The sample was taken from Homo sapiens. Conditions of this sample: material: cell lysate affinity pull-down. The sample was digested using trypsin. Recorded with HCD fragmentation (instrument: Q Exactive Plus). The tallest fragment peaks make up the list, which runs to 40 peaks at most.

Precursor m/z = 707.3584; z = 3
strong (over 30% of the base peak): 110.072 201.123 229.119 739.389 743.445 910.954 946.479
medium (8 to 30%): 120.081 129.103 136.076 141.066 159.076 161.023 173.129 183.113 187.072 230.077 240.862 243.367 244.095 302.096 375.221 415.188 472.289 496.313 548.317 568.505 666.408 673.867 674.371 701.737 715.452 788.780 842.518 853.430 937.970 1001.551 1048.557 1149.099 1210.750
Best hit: DLAN(deam)DIMTLMSHTKPYIR
Probability: 90%
Other possibilities: none close
PTMs: deamidation on N4
Mass error: +4.3 ppm
Explained intensity: 60%
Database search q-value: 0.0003
Protein match: AP-3 complex subunit delta-1 (AP3D1, O14617)
Protein's organism: Homo sapiens
Order not shown by the fragments: D1-L2, D5-I6, T8-M10, S11-K14, P15-R18
Peak labels:
548.317,y4
1001.551,y8
673.867,y11++
739.389,y12++
853.430,y14++
910.954,y15++
946.479,y16++
229.119,b2
415.188,b4
937.970,y16-NH3++
201.123,a2
159.076,internal AN(deam)-CO
187.072,internal AN(deam)
302.096,internal AN(deam)D
110.072,immonium H
136.076,immonium Y
674.371,y11++ isotope